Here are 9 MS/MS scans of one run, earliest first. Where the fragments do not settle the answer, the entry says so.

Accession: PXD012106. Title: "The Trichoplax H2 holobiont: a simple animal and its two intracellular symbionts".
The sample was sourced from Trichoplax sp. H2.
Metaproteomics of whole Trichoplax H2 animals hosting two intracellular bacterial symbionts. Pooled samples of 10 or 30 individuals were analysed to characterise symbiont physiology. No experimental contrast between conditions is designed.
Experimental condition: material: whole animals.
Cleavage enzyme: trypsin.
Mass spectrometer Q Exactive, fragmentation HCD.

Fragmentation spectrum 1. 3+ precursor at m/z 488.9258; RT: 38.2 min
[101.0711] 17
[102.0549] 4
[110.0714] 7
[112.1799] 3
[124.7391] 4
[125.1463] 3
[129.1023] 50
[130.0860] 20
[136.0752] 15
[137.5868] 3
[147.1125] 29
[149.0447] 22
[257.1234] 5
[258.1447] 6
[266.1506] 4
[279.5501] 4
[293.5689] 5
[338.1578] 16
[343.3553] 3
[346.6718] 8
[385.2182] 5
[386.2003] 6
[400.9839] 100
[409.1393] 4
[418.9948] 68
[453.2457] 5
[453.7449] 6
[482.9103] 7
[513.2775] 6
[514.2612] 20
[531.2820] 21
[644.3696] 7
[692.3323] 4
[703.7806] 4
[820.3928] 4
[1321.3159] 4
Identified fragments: {"129.1023": "y1-H2O", "147.1125": "y1", "531.2820": "y4", "514.2612": "y4-NH3", "130.0860": "y1-NH3", "101.0711": "immonium Q", "338.1578": "b5-NH3²⁺", "136.0752": "immonium Y", "346.6718": "b5²⁺", "644.3696": "y5", "482.9103": "precursor-NH3³⁺", "258.1447": "y2-NH3", "513.2775": "y4-H2O", "386.2003": "y3-NH3", "385.2182": "y3-H2O", "102.0549": "immonium E", "692.3323": "b5", "820.3928": "b6", "266.1506": "y4²⁺"}
Hits:
1. KRYEDQLQQQK isolated at M+1 90%
PTMs: none
Chemical formula: C62H102N20O21
Share of listed intensity explained: 50%
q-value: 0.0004
Residues whose order the peaks leave open: K1-D5

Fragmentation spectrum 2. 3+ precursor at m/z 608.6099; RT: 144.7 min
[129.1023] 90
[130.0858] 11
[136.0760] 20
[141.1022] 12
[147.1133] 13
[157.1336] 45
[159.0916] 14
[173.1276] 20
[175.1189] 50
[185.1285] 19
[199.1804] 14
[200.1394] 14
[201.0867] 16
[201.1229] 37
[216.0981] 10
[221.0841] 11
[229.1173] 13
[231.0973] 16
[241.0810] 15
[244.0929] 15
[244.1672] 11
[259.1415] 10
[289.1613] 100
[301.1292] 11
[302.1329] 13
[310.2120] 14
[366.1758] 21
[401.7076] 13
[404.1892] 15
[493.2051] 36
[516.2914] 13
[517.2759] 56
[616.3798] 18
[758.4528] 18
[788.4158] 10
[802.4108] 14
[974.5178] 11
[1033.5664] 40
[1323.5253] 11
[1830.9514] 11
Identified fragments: {"289.1613": "y2", "517.2759": "y4", "175.1189": "y1", "136.0760": "immonium Y", "404.1892": "y3", "159.0916": "immonium W", "259.1415": "y4²⁺", "216.0981": "GAS internal", "788.4158": "y7"}
Hits:
1. GSSWYHTC[Carbamidomethyl]GASIIN[Deamidated]NR 70%
2. other 30%

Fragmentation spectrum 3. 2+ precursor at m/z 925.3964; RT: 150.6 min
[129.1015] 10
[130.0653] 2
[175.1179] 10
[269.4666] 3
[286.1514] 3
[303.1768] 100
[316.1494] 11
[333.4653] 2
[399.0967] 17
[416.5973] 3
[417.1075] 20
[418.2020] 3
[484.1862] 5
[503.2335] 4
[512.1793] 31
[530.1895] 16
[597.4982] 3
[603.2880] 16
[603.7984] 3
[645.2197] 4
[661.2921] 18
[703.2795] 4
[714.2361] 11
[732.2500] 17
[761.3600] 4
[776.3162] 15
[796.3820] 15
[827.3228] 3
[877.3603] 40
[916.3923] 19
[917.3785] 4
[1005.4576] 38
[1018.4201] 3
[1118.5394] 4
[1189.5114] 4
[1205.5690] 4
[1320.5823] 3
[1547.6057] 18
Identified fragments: {"303.1768": "y2", "877.3603": "y7", "1005.4576": "y8", "512.1793": "b5-H2O", "417.1075": "b4", "916.3923": "precursor-H2O²⁺", "661.2921": "y5", "1547.6057": "b14", "399.0967": "b4-H2O", "732.2500": "b7", "530.1895": "b5", "603.2880": "y10²⁺", "796.3820": "y14²⁺", "776.3162": "y6", "714.2361": "b7-H2O", "316.1494": "SLD internal", "175.1179": "y1", "503.2335": "y8²⁺", "1189.5114": "b11", "645.2197": "b6", "1205.5690": "y10", "1118.5394": "y9", "1320.5823": "y11", "286.1514": "y2-NH3", "418.2020": "y3", "827.3228": "b8-H2O"}
Hits:
1. C[Pyro-carbamidomethyl]DASLDSIKTDNEDQR 75%
2. other 25%

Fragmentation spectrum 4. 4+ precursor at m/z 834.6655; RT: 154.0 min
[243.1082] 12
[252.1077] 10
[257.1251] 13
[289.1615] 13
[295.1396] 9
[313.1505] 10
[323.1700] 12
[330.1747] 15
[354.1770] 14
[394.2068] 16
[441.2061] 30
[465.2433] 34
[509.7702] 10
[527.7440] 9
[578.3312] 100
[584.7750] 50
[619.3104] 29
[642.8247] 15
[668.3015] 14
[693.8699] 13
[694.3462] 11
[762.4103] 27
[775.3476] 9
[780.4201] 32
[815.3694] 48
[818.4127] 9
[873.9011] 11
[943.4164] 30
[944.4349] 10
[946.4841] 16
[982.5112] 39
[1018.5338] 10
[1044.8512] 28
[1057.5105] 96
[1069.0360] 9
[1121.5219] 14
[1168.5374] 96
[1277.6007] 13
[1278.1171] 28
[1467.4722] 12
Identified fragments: {"578.3312": "PPQAAI internal", "1168.5374": "y9", "1057.5105": "y17²⁺", "584.7750": "y9²⁺", "815.3694": "y6", "465.2433": "PPQAA internal", "780.4201": "b8", "441.2061": "PSQQ internal", "943.4164": "y7", "762.4103": "b8-H2O", "946.4841": "b10-H2O", "394.2068": "PPQA internal", "668.3015": "y5", "1121.5219": "y18²⁺", "354.1770": "QQP internal", "289.1615": "y2", "1277.6007": "y21²⁺", "257.1251": "QQ internal", "323.1700": "PPQ internal", "873.9011": "y14²⁺", "313.1505": "PSQ internal", "295.1396": "PSQ-H2O internal"}
Hits:
1. TTPPQAAIPSQQPNRPPQQQPQQFSYENR isolated at M+2 90%
PTMs: none
Chemical formula: C144H221N45O47
Share of listed intensity explained: 72%
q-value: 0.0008
Residues whose order the peaks leave open: T1-I8, P9-Q11, P13-R15, P16-Q20, P21-Q22, S25-E27, N28-R29

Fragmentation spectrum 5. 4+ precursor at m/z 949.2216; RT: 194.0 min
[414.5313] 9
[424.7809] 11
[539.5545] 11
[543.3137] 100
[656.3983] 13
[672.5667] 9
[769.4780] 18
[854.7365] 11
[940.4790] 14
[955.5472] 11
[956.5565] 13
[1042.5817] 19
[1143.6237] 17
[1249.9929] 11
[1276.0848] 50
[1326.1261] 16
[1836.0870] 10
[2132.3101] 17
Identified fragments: {"543.3137": "y5", "1276.0848": "b23²⁺", "1042.5817": "y10", "769.4780": "y7", "1143.6237": "y11", "940.4790": "b16²⁺", "656.3983": "y6", "956.5565": "y9 isotope", "955.5472": "y9"}
Hits:
1. VTEPVKEEPQQETVERPSN[Deamidated]GDAEVTSGELLPAEVK isolated at M+1 55%
2. other 45%

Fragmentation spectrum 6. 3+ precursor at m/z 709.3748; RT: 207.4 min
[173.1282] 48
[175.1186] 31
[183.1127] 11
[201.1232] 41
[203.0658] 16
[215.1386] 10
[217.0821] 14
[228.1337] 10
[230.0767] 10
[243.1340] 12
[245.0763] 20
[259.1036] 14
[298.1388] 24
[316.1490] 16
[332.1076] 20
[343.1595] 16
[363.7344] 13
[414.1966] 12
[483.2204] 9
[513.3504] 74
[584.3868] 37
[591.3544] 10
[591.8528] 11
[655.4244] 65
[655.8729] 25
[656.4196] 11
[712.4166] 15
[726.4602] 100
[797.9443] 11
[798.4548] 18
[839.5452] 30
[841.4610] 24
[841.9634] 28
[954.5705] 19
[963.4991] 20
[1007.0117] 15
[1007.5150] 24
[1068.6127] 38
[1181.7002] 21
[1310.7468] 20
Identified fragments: {"726.4602": "y7", "513.3504": "y4", "655.4244": "y6", "173.1282": "a2", "201.1232": "b2", "1068.6127": "y10", "584.3868": "y5", "175.1186": "y1", "839.5452": "y8", "841.9634": "y16²⁺", "655.8729": "y12²⁺", "298.1388": "b3-H2O", "1007.5150": "y19²⁺ isotope", "1181.7002": "y11", "1310.7468": "y12", "963.4991": "y18²⁺", "954.5705": "y9", "316.1490": "b3", "343.1595": "IND internal", "203.0658": "SD internal", "712.4166": "y13²⁺", "1007.0117": "y19²⁺", "363.7344": "y7²⁺", "243.1340": "IE internal", "414.1966": "NDIA internal", "183.1127": "b2-H2O", "591.8528": "y11²⁺ isotope", "591.3544": "y11²⁺", "230.0767": "ND internal", "215.1386": "IE-CO internal", "228.1337": "IN internal"}
Hits:
1. LSDQSGN[Deamidated]IEINDIAAAPLKR 55%
2. LSDQ[Deamidated]SGNIEINDIAAAPLKR 40%
Positional isomers that this scan does not fully resolve.

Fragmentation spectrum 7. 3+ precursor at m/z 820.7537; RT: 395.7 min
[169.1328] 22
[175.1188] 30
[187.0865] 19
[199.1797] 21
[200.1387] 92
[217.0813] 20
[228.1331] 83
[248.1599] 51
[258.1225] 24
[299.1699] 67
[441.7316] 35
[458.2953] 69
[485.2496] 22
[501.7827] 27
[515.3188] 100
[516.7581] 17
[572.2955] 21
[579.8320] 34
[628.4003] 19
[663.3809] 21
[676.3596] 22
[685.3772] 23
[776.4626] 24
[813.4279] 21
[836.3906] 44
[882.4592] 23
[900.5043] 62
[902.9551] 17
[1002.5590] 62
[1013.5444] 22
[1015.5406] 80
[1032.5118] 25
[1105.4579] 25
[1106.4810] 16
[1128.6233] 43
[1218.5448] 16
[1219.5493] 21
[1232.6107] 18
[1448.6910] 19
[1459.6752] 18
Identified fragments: {"515.3188": "y5", "200.1387": "a2", "228.1331": "b2", "1015.5406": "y10", "458.2953": "y4", "299.1699": "b3", "900.5043": "y9", "248.1599": "y2", "1128.6233": "y11", "1105.4579": "b10", "258.1225": "AW internal", "485.2496": "b4", "1219.5493": "b11 isotope", "628.4003": "y6", "1218.5448": "b11"}
Hits:
1. NIAWFGDDEGLIIDGTNIGPLTK isolated at M+1 99%
PTMs: none
Chemical formula: C111H171N27O36
Share of listed intensity explained: 55%
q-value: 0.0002
Residues whose order the peaks leave open: N1-I2, F5-G10, G15-N17, P20-L21, T22-K23

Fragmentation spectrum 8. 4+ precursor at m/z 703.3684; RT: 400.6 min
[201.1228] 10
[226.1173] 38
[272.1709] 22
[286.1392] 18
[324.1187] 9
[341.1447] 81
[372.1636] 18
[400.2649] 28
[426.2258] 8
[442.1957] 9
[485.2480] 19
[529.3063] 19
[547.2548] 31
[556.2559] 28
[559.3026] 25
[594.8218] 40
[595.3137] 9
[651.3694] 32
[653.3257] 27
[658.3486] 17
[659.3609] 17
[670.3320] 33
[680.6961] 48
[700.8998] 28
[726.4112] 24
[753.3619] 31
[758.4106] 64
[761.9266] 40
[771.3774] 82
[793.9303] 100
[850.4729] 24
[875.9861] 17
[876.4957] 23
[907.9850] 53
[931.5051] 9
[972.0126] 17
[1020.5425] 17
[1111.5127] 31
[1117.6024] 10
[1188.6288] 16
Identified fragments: {"793.9303": "y14²⁺", "771.3774": "b7", "341.1447": "PQD internal", "758.4106": "y13²⁺", "907.9850": "y16²⁺", "680.6961": "y18³⁺", "761.9266": "y14-CH4SO²⁺", "594.8218": "y10²⁺", "226.1173": "PQ internal", "670.3320": "b6", "651.3694": "y11²⁺", "547.2548": "b10-H2O²⁺", "1111.5127": "b10", "753.3619": "b7-H2O", "400.2649": "y3", "700.8998": "y12²⁺", "556.2559": "b10²⁺", "559.3026": "y9²⁺", "850.4729": "y15²⁺", "726.4112": "y13-CH4SO²⁺", "876.4957": "y16-CH4SO²⁺ isotope", "272.1709": "y2", "529.3063": "y4", "485.2480": "b4", "372.1636": "b3", "286.1392": "ADV internal", "875.9861": "y16-CH4SO²⁺", "1020.5425": "y18²⁺", "972.0126": "y17²⁺", "658.3486": "y5", "1188.6288": "y10", "1117.6024": "y9"}
Hits:
1. FSHLGQTPQDIADVIAALM[Oxidation]KEEKPR 75%
2. other 25%

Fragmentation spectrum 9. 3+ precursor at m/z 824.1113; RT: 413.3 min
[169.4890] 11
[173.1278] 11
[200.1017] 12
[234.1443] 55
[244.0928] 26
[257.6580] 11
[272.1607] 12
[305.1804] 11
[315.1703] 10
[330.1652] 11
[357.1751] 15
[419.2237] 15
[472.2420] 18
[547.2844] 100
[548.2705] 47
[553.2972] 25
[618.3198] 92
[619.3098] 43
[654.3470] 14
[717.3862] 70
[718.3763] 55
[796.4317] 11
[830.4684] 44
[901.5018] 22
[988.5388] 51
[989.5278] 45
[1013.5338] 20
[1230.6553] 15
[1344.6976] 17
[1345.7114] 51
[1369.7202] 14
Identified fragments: {"547.2844": "y6", "618.3198": "y7", "717.3862": "y8", "234.1443": "y2", "988.5388": "y11", "830.4684": "y9", "244.0928": "GGE internal", "553.2972": "b6-H2O", "901.5018": "y10", "1013.5338": "b11", "472.2420": "b5", "1344.6976": "y15", "419.2237": "y4", "357.1751": "IGGE internal", "1230.6553": "y13", "654.3470": "b7-H2O", "1369.7202": "b15", "272.1607": "AVT internal", "200.1017": "AQ internal", "796.4317": "b9-H2O", "305.1804": "y3", "330.1652": "TLN[Deamidated] internal"}
Hits:
1. ATLN[Deamidated]AVTAAQAIGGEISALVAGANASK 90%
PTMs: deamidation on N4
Chemical formula: C105H180N30O38
Share of listed intensity explained: 70%
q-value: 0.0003
Residues whose order the peaks leave open: A1-A5, V6-A11, G22-A23, S26-K27